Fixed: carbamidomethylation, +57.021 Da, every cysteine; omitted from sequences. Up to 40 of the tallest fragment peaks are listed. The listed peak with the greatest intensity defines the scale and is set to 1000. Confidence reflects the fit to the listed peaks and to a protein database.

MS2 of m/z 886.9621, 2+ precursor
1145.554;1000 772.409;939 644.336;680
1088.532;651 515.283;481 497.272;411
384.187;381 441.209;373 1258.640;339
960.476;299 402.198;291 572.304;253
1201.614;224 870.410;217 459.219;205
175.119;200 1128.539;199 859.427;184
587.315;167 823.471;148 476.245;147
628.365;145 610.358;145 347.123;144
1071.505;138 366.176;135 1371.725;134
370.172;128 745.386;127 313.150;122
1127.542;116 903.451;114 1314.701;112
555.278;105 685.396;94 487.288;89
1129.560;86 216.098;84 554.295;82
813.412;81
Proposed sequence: no confident match
Precursor neutral mass: 1771.910 Da

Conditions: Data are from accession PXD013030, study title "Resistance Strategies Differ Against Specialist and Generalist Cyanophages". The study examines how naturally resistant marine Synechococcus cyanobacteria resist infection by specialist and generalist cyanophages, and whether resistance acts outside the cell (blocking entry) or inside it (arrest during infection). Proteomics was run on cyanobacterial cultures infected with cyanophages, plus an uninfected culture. Conditions of this sample: organism: Synechococcus; treatment: cyanophage infection. Protease: trypsin. Measured on Q Exactive (HCD).